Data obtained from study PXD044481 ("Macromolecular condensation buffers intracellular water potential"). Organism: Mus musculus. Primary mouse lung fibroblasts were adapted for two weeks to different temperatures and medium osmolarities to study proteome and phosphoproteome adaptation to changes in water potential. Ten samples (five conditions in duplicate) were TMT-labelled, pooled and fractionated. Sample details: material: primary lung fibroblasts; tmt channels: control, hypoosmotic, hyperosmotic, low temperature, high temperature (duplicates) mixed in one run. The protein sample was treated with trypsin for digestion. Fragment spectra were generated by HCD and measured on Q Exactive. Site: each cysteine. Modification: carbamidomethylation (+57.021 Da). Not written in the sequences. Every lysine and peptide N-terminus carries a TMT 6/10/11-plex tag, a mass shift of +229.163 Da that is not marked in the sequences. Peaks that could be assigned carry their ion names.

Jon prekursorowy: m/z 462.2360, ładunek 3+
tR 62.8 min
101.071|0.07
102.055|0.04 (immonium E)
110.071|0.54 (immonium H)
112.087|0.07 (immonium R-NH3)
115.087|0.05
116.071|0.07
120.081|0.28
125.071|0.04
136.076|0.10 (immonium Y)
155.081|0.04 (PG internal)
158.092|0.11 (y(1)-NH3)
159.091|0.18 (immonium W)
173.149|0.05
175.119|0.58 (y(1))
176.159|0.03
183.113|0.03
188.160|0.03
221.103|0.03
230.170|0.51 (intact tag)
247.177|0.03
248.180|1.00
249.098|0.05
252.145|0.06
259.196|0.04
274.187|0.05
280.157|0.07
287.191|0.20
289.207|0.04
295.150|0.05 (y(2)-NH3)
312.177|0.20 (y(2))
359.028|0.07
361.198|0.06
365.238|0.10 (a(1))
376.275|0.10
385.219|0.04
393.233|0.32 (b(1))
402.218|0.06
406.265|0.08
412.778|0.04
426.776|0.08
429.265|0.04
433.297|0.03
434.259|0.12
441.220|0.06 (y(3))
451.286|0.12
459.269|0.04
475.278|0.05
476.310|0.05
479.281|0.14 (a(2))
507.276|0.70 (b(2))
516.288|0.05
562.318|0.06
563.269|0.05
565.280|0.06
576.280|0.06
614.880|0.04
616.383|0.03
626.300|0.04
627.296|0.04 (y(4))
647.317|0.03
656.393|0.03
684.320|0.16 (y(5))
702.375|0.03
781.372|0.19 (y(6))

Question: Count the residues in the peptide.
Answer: 9 residues.

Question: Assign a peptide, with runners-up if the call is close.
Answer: YNPPGWEHR
Reliability: 0.99
Also possible: none close

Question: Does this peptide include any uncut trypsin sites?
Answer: None were missed.